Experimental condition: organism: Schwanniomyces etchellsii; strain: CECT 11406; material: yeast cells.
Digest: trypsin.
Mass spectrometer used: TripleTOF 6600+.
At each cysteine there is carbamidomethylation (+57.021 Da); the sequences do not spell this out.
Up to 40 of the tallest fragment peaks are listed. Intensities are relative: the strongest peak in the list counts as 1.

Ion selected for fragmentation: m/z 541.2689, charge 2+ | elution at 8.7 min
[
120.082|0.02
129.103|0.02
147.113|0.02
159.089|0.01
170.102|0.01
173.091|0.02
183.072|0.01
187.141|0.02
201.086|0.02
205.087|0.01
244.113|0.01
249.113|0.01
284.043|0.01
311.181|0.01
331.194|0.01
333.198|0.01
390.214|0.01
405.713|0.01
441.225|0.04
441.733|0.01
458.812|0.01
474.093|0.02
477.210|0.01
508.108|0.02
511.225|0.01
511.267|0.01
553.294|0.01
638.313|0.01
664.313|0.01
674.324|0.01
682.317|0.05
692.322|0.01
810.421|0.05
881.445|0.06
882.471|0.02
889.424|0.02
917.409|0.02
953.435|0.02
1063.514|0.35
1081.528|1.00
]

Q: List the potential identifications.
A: EAAKEYGWK (99%)

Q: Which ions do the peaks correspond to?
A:
- 1081.528: p
- 881.445: y7
- 810.421: y6
- 682.317: y5
- 441.225: y7^2+
- 129.103: y1-18
- 147.113: y1
- 173.091: a2
- 201.086: b2
- 917.409: b8-18
- 674.324: b6-18
- 159.089: immonium W
- 333.198: y2
- 390.214: y3
- 405.713: y6^2+
- 664.313: y5-18
- 692.322: b6

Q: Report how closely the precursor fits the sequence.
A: Expected m/z 541.2693; deviation -0.7 ppm.

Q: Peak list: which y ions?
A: y1, y2, y3, y5, y6 and y7.